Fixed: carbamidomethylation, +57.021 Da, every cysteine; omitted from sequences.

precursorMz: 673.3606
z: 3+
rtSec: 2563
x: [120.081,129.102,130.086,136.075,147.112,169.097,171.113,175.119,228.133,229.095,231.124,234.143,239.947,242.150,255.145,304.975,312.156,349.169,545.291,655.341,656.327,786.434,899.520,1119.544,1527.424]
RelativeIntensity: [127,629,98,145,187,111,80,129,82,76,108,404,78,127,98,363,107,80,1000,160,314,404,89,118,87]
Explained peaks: 545.291 [y5+] | 129.102 [y1-H2O+] | 234.143 [y2+] | 786.434 [y7+] | 656.327 [y6-NH3+] | 147.112 [y1+] | 655.341 [y6-H2O+] | 242.150 [internal LQ] | 1119.544 [b10+] | 312.156 [internal PVD] | 130.086 [y1-NH3+] | 899.520 [y8+] | 228.133 [internal NL] | 171.113 [internal LG] | 349.169 [y3+]
Proposed peptide: KHNLGINNNNILQPVDSK
Assignment confidence: 90%
Modifications: none; Error: -5.2 ppm; Intensity explained: 75%; From protein: Macoilin (Maco1, Q7TQE6); Location: 265-282; Protein's organism: Mus musculus; Observed mass: 2017.060 Da; Order not fixed by the main ion series: K1-N10, L12-Q13, P14-V15

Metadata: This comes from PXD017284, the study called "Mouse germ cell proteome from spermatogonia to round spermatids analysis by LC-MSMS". The sample originates from Mus musculus. Experimental condition: material: male germ cells; fraction: fraction 4. The proteins were cleaved with trypsin. Fragmentation by HCD; spectra measured on Q Exactive HF.